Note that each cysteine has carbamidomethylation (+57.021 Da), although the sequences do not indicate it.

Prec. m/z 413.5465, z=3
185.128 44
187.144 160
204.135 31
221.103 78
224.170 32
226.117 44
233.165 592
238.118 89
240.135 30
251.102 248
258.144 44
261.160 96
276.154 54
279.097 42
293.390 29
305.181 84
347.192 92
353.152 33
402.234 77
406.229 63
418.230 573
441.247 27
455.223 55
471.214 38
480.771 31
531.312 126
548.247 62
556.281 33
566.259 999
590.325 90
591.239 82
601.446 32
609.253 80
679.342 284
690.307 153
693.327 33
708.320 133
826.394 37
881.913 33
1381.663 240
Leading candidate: DYDKSVIAAEK [0.99]
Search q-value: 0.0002; Protein match: Tetratricopeptide repeat-containing protein (SAMN05444388_10615, A0A1M5PRA7); Position in protein: 847-857; Species: Flavobacterium johnsoniae; Precursor neutral mass: 1237.618 Da
Interpreted peaks: a2 (251.102), y2-H2O (258.144), y2 (276.154), b2 (279.097), y3 (347.192), y4 (418.230), y9 2+ (480.771), y5 (531.312), b5-H2O (591.239), b5 (609.253), b6-H2O (690.307), b6 (708.320)

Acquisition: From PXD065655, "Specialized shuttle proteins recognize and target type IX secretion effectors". Sample source (organism): Flavobacterium johnsoniae. Cells cross-linked with DSSO, lysed in DDM, anti-GFP agarose pull-down, short SDS-PAGE stacking, in-gel trypsin digest; nanoLC C18 50 cm, Q Exactive Plus, data-dependent top-10 HCD, label-free quantification. Protease: trypsin. Recorded on Q Exactive Plus. Where isotope peaks gave a fragment's charge, it was converted to its singly charged m/z.